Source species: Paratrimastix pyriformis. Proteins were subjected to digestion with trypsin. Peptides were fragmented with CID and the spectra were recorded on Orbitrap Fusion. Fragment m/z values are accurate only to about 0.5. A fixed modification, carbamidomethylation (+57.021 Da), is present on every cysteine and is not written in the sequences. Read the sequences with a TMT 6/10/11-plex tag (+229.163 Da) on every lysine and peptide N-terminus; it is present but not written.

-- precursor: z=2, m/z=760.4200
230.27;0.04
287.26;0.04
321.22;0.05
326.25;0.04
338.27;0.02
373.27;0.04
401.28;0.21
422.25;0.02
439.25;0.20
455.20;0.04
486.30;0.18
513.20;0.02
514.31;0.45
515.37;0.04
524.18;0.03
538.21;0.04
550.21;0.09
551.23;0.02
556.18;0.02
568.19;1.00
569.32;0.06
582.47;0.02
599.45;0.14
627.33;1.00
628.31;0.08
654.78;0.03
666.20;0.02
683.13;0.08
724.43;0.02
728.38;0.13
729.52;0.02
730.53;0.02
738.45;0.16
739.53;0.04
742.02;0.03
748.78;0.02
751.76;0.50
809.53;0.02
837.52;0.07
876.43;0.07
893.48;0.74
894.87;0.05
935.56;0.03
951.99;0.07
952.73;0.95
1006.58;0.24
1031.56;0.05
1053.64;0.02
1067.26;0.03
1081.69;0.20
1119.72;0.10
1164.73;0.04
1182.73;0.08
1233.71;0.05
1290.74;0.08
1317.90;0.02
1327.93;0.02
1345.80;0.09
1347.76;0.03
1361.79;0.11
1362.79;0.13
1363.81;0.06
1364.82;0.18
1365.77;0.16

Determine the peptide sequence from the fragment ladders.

The precursor sits at m/z 760.4200 with charge 2+, so the neutral mass is 1518.825 Da.

For the y series, read from the C-terminus and start from water plus a proton (19.018):
y2 338.27: +319.25 = a gap, perhaps R + Y
y3 439.25: +100.98 = T
y4 568.19: +128.94 = E
y ion 893.48: +325.29 = unidentified residues
y ion 1006.58: +113.10 = L/I
y ion 1119.72: +113.14 = L/I
y ion 1233.71: +113.99 = N
Step from the final y ion to the whole peptide (MH+): 286.12 = G with the terminal +229.16

The b ions, taken from the N-terminus, build up from a proton (1.007):
b1 287.26: +286.25 = G with the terminal +229.16
b2 401.28: +114.02 = N
b3 514.31: +113.03 = L/I
b4 627.33: +113.02 = L/I
b5 724.43: +97.10 = P
b6 837.52: +113.09 = L/I
b7 952.73: +115.21 = D
b8 1081.69: +128.96 = E
b9 1182.73: +101.04 = T
b10 1345.80: +163.07 = Y
Last b -> MH+ - H2O (whole peptide): 156.02 = R

The peptide assignment is GNLLPLDETYR, for which the calculated mass is 1518.824 Da. The mass differences alone cannot distinguish L from I.

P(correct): 99%
Fragment assignments:
| m/z | ion |
|---|---|
| 287.26 | b1 |
| 321.22 | y2-NH3 |
| 338.27 | y2 |
| 373.27 | a2 |
| 401.28 | b2 |
| 422.25 | y3-NH3 |
| 439.25 | y3 |
| 486.30 | a3 |
| 514.31 | b3 |
| 515.37 | b3 13C |
| 550.21 | y4-H2O |
| 568.19 | y4 |
| 569.32 | y4 13C |
| 599.45 | a4 |
| 627.33 | b4 |
| 628.31 | b4 13C |
| 724.43 | b5 |
| 751.76 | precursor-H2O²⁺ |
| 837.52 | b6 |
| 876.43 | y7-NH3 |
| 893.48 | y7 |
| 935.56 | b7-NH3 |
| 952.73 | b7 |
| 1006.58 | y8 |
| 1053.64 | a8 |
| 1081.69 | b8 |
| 1119.72 | y9 |
| 1164.73 | b9-H2O |
| 1182.73 | b9 |
| 1233.71 | y10 |
| 1345.80 | b10 |